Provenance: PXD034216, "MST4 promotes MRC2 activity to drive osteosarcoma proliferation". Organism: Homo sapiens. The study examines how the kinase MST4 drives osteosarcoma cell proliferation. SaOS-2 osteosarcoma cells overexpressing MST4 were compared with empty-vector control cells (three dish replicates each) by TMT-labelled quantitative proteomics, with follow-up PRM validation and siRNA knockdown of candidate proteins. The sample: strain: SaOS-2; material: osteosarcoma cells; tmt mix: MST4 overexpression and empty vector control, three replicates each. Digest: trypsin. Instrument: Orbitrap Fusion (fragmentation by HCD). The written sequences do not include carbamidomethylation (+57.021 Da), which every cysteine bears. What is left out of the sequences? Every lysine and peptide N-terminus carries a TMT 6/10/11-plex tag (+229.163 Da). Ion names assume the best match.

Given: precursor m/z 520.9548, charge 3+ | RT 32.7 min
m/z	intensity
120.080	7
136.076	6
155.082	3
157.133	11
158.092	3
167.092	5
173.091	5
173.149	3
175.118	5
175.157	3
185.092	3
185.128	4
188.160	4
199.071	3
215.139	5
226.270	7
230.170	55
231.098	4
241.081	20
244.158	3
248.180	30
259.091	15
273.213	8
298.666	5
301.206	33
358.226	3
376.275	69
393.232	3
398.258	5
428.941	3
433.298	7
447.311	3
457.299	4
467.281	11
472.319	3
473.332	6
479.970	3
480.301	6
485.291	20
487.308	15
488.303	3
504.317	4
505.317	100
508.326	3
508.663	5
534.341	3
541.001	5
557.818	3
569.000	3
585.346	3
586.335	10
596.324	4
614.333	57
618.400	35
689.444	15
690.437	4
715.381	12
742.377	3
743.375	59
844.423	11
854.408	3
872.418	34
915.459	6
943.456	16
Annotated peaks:
157.13  internal-AL-CO
185.09  internal-PS
185.13  internal-AL
230.17  whole tag
231.10  internal-EE-CO
241.08  internal-EE-H2O
244.16  y2-H2O 2+
259.09  internal-EE
273.21  a1
301.21  b1
376.28  y1
398.26  b2
457.30  a3
467.28  b3-H2O
485.29  b3
487.31  y2-H2O
505.32  y2
586.34  a4
596.32  b4-H2O
614.33  b4
618.40  y3
689.44  y4
715.38  a5
743.38  b5
844.42  a6
854.41  b6-H2O
872.42  b6
915.46  a7
943.46  b7
Candidates:
- APSEEEALEK	99%
Modified residues: only the fixed ones
Theoretical neutral mass: 1559.8448 Da
Bonds covered: 9 of 9
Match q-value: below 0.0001
Source protein: Probable ATP-dependent RNA helicase DHX34 (DHX34, Q14147)
Protein positions: 18-27
Organism: Homo sapiens
Residues the ladder does not order: none